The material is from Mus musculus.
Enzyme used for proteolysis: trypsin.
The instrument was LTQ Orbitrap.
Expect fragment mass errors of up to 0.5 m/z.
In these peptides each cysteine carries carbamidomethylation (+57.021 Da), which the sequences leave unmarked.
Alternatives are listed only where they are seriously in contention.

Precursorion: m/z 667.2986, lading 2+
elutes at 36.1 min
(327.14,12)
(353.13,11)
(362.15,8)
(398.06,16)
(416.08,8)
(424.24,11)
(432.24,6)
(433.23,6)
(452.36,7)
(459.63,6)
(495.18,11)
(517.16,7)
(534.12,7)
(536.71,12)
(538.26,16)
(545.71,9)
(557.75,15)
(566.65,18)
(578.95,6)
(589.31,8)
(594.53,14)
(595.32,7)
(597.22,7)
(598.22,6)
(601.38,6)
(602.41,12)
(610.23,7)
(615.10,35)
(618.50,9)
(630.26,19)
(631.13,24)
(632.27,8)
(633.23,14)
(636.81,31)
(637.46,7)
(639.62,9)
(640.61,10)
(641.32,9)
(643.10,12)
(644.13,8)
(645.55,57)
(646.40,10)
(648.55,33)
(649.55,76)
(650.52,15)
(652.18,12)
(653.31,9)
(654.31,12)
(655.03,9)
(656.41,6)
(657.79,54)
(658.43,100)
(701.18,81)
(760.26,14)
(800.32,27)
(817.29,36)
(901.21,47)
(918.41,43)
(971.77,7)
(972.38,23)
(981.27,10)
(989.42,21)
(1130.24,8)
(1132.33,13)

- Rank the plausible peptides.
  NSCATVYNGYGK
Confidence: 0.99

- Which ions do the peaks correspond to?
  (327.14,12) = n/a
(353.13,11) = n/a
(362.15,8) = b3
(398.06,16) = n/a
(416.08,8) = b4-NH3
(424.24,11) = y4
(432.24,6) = n/a
(433.23,6) = n/a
(452.36,7) = n/a
(459.63,6) = n/a
(495.18,11) = n/a
(517.16,7) = b5-NH3
(534.12,7) = b5
(536.71,12) = n/a
(538.26,16) = y5
(545.71,9) = n/a
(557.75,15) = n/a
(566.65,18) = y10++
(578.95,6) = n/a
(589.31,8) = n/a
(594.53,14) = n/a
(595.32,7) = n/a
(597.22,7) = n/a
(598.22,6) = n/a
(601.38,6) = y11-H2O++
(602.41,12) = n/a
(610.23,7) = y11++
(615.10,35) = b6-H2O
(618.50,9) = n/a
(630.26,19) = n/a
(631.13,24) = n/a
(632.27,8) = n/a
(633.23,14) = b6
(636.81,31) = n/a
(637.46,7) = n/a
(639.62,9) = n/a
(640.61,10) = n/a
(641.32,9) = n/a
(643.10,12) = n/a
(644.13,8) = n/a
(645.55,57) = n/a
(646.40,10) = n/a
(648.55,33) = n/a
(649.55,76) = n/a
(650.52,15) = n/a
(652.18,12) = n/a
(653.31,9) = n/a
(654.31,12) = n/a
(655.03,9) = n/a
(656.41,6) = n/a
(657.79,54) = n/a
(658.43,100) = prec-H2O++
(701.18,81) = y6
(760.26,14) = n/a
(800.32,27) = y7
(817.29,36) = n/a
(901.21,47) = y8
(918.41,43) = n/a
(971.77,7) = n/a
(972.38,23) = y9
(981.27,10) = n/a
(989.42,21) = n/a
(1130.24,8) = b10
(1132.33,13) = y10

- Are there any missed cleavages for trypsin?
  No, none.

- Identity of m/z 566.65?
  Identity of m/z 566.65: y10++ - the last 10 residues (CATVYNGYGK), charge 2+.